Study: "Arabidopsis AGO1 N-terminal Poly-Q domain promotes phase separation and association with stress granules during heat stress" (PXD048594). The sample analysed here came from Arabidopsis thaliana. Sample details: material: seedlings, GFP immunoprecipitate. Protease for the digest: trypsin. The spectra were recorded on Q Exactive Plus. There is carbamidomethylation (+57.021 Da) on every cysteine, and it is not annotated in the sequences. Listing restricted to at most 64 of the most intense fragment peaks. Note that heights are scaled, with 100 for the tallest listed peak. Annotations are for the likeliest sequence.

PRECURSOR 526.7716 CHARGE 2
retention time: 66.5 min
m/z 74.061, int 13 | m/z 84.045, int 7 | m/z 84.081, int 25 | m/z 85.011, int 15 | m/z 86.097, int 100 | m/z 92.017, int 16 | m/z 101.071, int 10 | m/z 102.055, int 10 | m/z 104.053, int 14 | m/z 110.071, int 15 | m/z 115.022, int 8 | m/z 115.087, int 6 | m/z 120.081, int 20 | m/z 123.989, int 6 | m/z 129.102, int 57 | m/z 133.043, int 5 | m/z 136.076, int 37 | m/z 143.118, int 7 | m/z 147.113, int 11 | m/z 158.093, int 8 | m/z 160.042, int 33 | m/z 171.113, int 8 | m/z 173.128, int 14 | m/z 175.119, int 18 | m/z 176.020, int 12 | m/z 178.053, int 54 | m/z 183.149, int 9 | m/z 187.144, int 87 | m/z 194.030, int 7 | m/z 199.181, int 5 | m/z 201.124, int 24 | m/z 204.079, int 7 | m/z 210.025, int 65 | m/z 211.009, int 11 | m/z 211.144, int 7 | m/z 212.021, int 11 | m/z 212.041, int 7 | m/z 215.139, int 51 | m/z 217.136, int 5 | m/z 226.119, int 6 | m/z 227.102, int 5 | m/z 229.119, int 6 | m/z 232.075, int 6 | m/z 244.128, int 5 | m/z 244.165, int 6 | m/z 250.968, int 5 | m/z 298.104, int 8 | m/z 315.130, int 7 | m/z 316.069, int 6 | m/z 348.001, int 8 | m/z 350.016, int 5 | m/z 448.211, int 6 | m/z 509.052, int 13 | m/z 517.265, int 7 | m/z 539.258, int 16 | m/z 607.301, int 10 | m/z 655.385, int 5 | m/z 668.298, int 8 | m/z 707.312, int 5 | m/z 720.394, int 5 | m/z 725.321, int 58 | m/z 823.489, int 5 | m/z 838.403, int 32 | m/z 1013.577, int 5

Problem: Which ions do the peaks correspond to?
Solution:
ion	m/z
y1+ +R	175.119
y5+	539.258
y6+ +E	668.298
y7+ +G	725.321
y8+ +I	838.403
b2+ +TL	215.139
y1-NH3+	158.093
y7-H2O+	707.312
a1+	74.061
a2+	187.144
internal IG-CO	143.118
internal IG	171.113
imm(E-H2O)	84.045
imm(L/I)	86.097
imm(E)	102.055
imm(Y)	136.076

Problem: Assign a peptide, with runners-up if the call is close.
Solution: TLIGEGSYGR (0.99)

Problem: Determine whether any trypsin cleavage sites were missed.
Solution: Zero missed sites.

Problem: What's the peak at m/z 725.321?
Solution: The peak at m/z 725.321 comes from y7+, that is, the last 7 residues (GEGSYGR), charge 1+.

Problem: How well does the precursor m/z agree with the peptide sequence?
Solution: -1.1 ppm, based on a calculated m/z of 526.7722.